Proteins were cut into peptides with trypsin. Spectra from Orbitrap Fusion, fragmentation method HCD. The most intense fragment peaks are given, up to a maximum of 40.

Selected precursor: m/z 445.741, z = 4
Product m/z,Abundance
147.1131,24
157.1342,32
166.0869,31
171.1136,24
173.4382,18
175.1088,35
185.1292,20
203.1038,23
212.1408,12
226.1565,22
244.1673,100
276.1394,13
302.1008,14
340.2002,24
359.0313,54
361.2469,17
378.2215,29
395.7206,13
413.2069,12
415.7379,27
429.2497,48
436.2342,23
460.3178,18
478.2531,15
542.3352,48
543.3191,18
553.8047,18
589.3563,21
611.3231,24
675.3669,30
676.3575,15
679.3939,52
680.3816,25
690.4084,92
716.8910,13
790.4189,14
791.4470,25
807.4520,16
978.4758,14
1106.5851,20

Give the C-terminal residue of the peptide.
Lysine (K)

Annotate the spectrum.
147.1131: y1
157.1342: a2
171.1136: internal AV
185.1292: b2
226.1565: y2-H2O
244.1673: y2
276.1394: internal M(+15.99)K
302.1008: internal DGE
340.2002: y6(2+)
395.7206: y7-NH3(2+)
429.2497: y4
436.2342: internal QHLG
478.2531: b9-H2O(2+)
542.3352: y5
553.8047: y10(2+)
611.3231: y11(2+)
675.3669: y12(2+)
676.3575: b12(2+)
679.3939: y6
790.4189: y7-NH3
807.4520: y7
1106.5851: y10

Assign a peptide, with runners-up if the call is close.
#1 IAVM(+15.99)KDGEIQHLGQPK: secure

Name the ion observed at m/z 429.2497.
m/z 429.2497 is due to y4, that is, the last 4 residues (GQPK), charge 1+.

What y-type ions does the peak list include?
y1, y2, y4, y5, y6, y7, y10, y11 and y12.

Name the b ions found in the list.
b2 and b12.

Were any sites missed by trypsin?
1 found, after K5.